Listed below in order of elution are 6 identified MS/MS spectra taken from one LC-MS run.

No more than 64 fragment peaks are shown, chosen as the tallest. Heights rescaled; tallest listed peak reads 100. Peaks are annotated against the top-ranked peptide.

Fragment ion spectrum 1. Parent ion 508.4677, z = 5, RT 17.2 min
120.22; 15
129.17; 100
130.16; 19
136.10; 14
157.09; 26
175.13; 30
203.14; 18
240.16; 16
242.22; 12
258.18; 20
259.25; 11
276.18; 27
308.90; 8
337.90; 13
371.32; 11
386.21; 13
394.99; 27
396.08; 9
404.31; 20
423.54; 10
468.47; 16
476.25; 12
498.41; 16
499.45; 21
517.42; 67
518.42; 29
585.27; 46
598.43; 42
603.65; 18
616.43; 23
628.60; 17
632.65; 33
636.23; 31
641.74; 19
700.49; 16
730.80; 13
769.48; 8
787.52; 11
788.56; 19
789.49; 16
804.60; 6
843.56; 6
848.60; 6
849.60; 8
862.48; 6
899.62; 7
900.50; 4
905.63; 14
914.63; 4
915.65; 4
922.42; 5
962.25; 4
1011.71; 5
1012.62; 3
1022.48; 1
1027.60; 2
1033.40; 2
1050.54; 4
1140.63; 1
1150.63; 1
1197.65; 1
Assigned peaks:
mz,ion
129.17,y1-18
517.42,y4
598.43,y5-18
175.13,a2
518.42,y4+i
276.18,y2
616.43,y5
404.31,y3
258.18,y2-18
641.74,b16^3
203.14,b2
700.49,b11^2
120.22,imm. F
136.10,imm. Y
905.63,b15^2
730.80,y18^3
308.90,y5^2
899.62,b7
843.56,y7
848.60,b14^2
1011.71,y9
962.25,b16^2
914.63,y8
900.50,b7+i
1012.62,y9+i
1027.60,b8
Call: SDFKEYEKEQDKPANLVLKEK [confident]
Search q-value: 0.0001 | Precursor neutral mass: 2537.302 Da

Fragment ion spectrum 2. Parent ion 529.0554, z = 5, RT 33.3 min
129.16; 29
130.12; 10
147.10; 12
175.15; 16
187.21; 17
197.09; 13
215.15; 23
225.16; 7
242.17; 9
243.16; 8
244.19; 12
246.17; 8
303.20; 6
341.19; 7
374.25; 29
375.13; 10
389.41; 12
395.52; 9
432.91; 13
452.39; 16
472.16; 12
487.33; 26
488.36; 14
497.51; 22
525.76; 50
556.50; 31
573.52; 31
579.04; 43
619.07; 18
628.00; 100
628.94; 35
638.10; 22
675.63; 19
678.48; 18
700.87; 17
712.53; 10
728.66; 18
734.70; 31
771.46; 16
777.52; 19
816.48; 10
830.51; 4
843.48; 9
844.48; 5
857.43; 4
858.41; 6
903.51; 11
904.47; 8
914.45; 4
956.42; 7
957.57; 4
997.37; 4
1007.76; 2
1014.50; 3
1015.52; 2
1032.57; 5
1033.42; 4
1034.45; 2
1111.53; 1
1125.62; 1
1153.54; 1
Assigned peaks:
mz,ion
628.00,b10^2
525.76,parent-18^5
573.52,y9^2
129.16,y1-18
638.10,y10^2
777.52,b6
771.46,y6-18
452.39,y7^2
432.91,b7^2
389.41,b6^2
147.10,y1
903.51,y7
395.52,y6^2
904.47,y7+i
1032.57,y8
1033.42,y8+i
1014.50,y8-18
Call: EQREPHSFQDLEIENEDLREK [fairly confident]
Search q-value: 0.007 | Precursor neutral mass: 2640.241 Da

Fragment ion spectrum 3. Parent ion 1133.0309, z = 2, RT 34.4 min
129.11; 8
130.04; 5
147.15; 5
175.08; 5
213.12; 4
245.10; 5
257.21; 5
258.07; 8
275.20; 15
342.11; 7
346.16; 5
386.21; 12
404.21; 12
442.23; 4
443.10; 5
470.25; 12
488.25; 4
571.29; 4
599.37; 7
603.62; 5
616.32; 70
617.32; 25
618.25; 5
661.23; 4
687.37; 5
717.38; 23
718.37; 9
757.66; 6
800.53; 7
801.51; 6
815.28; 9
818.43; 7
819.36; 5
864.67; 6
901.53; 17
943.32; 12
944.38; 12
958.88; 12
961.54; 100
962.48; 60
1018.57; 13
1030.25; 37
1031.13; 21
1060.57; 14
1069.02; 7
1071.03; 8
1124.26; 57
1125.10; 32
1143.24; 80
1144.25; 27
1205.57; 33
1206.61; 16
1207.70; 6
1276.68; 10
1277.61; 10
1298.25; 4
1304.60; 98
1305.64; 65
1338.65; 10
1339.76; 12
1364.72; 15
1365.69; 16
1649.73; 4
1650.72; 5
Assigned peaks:
mz,ion
961.54,y8
1304.60,b12
616.32,y5
1305.64,b12+i
962.48,y8+i
1124.26,parent-18^2
1205.57,b11
617.32,y5+i
717.38,y6
1206.61,b11+i
275.20,y2
1060.57,y9
386.21,y3-18
404.21,y3
958.88,y17-18^2
1276.68,a12
718.37,y6+i
818.43,b8
599.37,y5-17
800.53,b8-18
257.21,y2-18
147.15,y1
1650.72,b15+i
1649.73,b15
571.29,b6-17
Call: RSSISGTEEEEVPFTPDEQK [fairly confident]
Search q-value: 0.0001 | Precursor neutral mass: 2264.047 Da

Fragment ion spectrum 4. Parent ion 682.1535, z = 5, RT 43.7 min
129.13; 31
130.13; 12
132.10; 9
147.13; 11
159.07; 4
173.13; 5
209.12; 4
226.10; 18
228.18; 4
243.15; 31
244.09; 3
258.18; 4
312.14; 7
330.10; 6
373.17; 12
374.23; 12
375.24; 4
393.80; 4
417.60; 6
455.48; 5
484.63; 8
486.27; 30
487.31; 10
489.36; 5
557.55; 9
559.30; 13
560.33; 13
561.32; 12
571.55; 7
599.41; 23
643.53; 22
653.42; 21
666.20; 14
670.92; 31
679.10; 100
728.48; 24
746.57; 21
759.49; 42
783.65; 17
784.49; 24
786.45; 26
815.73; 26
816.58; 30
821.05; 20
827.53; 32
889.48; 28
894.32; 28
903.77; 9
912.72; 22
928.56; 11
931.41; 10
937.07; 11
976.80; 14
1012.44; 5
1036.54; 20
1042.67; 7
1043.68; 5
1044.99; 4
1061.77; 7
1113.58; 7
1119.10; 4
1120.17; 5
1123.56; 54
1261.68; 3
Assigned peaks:
mz,ion
827.53,y21^3 or b21^3
129.13,a1 or y1-18
486.27,b4
815.73,b7
728.48,b6
599.41,b5
912.72,y15^2 or b16-18^2
643.53,y6 or b11^2
653.42,b17^3
746.57,y19^3
226.10,b2-18
783.65,y13^2 or b14-18^2
976.80,y16^2
373.17,b3
147.13,y1
928.56,b8
937.07,y24^3
487.31,b4+i
557.55,y9^2
1061.77,y18^2
1113.58,y9
1042.67,b9
1043.68,b9+i
489.36,y4
1012.44,y26^3
1119.10,y19^2
258.18,y2-17
159.07,imm. W
Call: RSELLESLNKDAVKEEDSLHWQRPGDVQK [confident]
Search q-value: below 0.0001 | Precursor neutral mass: 3405.731 Da

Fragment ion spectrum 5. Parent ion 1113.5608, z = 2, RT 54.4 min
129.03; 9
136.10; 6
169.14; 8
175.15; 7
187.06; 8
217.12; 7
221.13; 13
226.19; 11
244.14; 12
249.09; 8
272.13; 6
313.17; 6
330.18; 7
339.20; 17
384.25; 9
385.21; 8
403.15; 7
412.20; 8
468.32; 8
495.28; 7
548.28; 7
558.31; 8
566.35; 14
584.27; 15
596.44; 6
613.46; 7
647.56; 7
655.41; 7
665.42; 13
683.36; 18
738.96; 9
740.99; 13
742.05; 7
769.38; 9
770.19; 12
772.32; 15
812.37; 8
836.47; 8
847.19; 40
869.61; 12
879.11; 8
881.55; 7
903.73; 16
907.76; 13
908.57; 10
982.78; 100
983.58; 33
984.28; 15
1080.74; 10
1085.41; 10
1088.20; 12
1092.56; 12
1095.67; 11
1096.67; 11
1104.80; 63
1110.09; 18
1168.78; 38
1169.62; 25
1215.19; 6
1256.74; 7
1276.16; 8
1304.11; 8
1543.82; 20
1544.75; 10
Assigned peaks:
mz,ion
1104.80,parent-18^2
1168.78,y10
1169.62,y10+i
1543.82,y13
683.36,b8
584.27,b7
566.35,b7-18
665.42,y6 or b8-18
244.14,y2
226.19,y2-18
129.03,y1-18
384.25,a5
812.37,y7
412.20,b5
655.41,a8
495.28,b6-18
313.17,b4
136.10,imm. Y
Call: SAGPVTAVPYDDKIFYNSGPK [fairly confident]
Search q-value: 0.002 | Precursor neutral mass: 2225.107 Da

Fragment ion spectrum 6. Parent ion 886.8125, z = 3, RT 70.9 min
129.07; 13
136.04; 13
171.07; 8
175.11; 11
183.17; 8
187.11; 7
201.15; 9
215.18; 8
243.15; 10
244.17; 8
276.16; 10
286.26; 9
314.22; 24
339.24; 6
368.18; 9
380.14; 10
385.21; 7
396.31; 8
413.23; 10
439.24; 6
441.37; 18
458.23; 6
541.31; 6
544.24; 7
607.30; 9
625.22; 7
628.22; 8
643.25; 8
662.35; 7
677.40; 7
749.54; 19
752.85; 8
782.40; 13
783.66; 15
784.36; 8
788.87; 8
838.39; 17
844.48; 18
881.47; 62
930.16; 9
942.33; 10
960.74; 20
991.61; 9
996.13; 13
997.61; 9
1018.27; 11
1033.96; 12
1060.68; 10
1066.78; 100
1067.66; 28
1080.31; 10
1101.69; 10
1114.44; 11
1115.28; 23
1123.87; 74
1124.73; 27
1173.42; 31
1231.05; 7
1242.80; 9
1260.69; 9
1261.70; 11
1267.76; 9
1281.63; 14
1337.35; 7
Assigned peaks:
mz,ion
1066.78,y19^2
1123.87,y20^2
1173.42,y21^2
314.22,b4 or y2-17
960.74,y17^2
749.54,y20^3
844.48,y23^3
783.66,y14^2
136.04,imm. Y
129.07,b2
175.11,y1
1018.27,y18^2
413.23,b5
276.16,y4^2
243.15,b3
1242.80,b24^2
607.30,b7-17
788.87,b16^2
215.18,a3
396.31,b5-17
662.35,y5-18
385.21,a5
677.40,y12^2
Call: GANAVNPDKLLVITVATAETEGYRR [confident]
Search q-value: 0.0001 | Precursor neutral mass: 2657.416 Da

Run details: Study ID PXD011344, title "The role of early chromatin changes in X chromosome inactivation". The biological material was derived from Mus musculus. The sample: strain: TX1072 female embryonic stem cell line or derived clone; material: embryonic stem cell nuclear extract; extract: anti-FLAG immunoprecipitation, on-bead digest. Protein cleavage by trypsin. Data were collected with HCD fragmentation on Orbitrap Fusion. Expect fragment mass errors of up to 0.5 m/z.